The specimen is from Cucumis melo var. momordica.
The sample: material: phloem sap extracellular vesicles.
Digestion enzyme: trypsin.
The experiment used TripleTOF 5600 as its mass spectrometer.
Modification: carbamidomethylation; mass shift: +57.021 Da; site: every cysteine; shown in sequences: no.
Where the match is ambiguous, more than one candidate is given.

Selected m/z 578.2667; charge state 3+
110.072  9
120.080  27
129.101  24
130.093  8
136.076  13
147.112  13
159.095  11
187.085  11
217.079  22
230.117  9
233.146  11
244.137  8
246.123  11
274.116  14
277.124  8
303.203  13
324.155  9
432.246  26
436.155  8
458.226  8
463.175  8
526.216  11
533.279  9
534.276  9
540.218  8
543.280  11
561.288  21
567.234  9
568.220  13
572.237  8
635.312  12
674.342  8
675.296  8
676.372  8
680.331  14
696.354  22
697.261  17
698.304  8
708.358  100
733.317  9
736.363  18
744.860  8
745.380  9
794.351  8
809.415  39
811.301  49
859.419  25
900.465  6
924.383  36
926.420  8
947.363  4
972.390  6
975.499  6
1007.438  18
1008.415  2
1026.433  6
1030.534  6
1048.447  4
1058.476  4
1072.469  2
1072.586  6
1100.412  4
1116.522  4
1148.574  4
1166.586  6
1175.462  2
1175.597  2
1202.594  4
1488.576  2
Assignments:
m/z 147.112: y1
m/z 303.203: y3
m/z 432.246: y4
m/z 561.288: y5
m/z 708.358: y6
m/z 744.860: y12++
m/z 568.220: b4
m/z 697.261: b5
m/z 811.301: b6
m/z 924.383: b7
m/z 129.101: y1-H2O
m/z 543.280: y5-H2O
m/z 1008.415: b8-NH3
m/z 217.079: a2
m/z 540.218: a4
m/z 458.226: int(ENLT)
m/z 567.234: int(WHEN)
m/z 110.072: immonium H
m/z 120.080: immonium F
m/z 159.095: immonium W
Peptide candidates:
1) DEWHENLTFEEGVK (near certain)
PTMs: none
Elemental formula: C77H109N19O27
Theoretical neutral mass: 1731.7740 Da
Error: +2.4 ppm
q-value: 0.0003
Source protein: Proteasome subunit beta (E5676_scaffold84G00450, A0A5D3CQV9)
Protein positions: 174-187
Precursor neutral mass: 1731.778 Da
Order not shown by the fragments: D1-E2, W3-H4, G12-V13